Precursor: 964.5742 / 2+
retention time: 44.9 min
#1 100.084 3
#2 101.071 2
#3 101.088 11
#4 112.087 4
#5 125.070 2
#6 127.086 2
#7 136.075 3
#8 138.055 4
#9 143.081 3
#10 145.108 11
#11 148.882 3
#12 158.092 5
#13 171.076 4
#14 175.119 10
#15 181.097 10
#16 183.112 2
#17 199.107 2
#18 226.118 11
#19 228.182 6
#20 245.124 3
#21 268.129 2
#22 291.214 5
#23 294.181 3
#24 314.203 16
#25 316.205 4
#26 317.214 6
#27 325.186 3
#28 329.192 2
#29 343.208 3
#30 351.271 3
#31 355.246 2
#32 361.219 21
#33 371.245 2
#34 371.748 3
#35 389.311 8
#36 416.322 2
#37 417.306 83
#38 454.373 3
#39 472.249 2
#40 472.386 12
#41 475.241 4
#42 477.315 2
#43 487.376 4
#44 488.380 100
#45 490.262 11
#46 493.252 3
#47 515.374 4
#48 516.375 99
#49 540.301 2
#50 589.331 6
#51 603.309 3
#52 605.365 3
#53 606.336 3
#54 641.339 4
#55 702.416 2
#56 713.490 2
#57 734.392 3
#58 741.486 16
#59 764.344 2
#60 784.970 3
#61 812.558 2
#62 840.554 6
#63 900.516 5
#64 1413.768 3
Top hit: [iTRAQ4plex]-K[iTRAQ4plex]VPQVSTPTLVEVSR (0.99)
PTMs: an iTRAQ 4-plex tag on the N-terminus and an iTRAQ 4-plex tag on K1
Molecular formula: C80[13C]6H150N22[15N]2O25
Theoretical neutral mass: 1927.1346 Da
Error: -0.4 ppm
Matched intensity: 74%
Bonds covered: 10 of 14
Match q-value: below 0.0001
Measured neutral mass: 1927.134 Da
Residues whose order the peaks leave open: P3-Q4, S6-T7, P8-T9, V13-S14
Ion assignments: 101.071 [imm(Q)], 112.087 [imm(R-NH3)], 145.108 [cleaved tag], 158.092 [y1-NH3], 175.119 [y1], 181.097 [internal-TP-H2O], 199.107 [internal-TP], 226.118 [internal-PQ], 245.124 [y2-NH3], 325.186 [internal-VPQ], 343.208 [y3-H2O], 361.219 [y3], 389.311 [a1], 417.306 [b1], 472.249 [y4-H2O], 488.380 [a2], 490.262 [y4], 516.375 [b2], 540.301 [internal-PTLVE], 589.331 [y5], 702.416 [y6], 713.490 [a4], 741.486 [b4], 812.558 [a5], 840.554 [b5], 900.516 [y8]

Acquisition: Sample source (organism): Homo sapiens. Conditions of this sample: material: brain vessel tissue; groups in itraq mix: control and three intracranial aneurysm subgroups (pooled). Proteins were proteolysed with trypsin. Spectra were acquired by HCD fragmentation; the instrument was LTQ Orbitrap.